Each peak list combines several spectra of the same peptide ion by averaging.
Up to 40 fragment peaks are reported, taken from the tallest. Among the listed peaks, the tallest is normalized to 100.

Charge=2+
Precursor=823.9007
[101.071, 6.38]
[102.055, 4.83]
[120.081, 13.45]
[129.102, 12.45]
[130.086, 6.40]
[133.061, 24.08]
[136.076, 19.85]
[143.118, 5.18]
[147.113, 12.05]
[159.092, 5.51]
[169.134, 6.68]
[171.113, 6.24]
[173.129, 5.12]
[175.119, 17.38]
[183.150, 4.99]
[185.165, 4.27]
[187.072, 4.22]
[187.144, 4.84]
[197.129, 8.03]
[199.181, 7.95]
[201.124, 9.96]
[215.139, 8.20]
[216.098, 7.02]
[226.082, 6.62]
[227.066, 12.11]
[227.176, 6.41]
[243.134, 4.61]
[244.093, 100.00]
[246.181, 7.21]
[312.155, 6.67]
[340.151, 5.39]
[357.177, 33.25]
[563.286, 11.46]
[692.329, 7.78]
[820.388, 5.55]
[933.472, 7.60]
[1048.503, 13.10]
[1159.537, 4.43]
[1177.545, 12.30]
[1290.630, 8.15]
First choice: DQLLEN[Deamidated]LQEGMEVK [0.99]
Calculated monoisotopic mass: 1645.7869 Da
Bonds covered: 10 of 13
Annotated peaks: 244.093 b2, 357.177 b3, 1048.503 y9, 129.102 y1-H2O, 1177.545 y10, 227.066 b2-NH3, 147.113 y1, 563.286 y5, 215.139 internal-LE-CO, 1290.630 y11, 199.181 internal-LL-CO, 692.329 y6, 933.472 y8, 246.181 y2, 216.098 a2, 226.082 b2-H2O, 227.176 internal-LL, 130.086 y1-NH3, 101.071 Imm-Q, 820.388 y7, 340.151 b3-NH3, 102.055 Imm-E, 243.134 internal-LE, 1159.537 y10-H2O, 187.072 internal-EG

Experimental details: Sample origin: Escherichia coli. The technique used to fragment the peptides was HCD.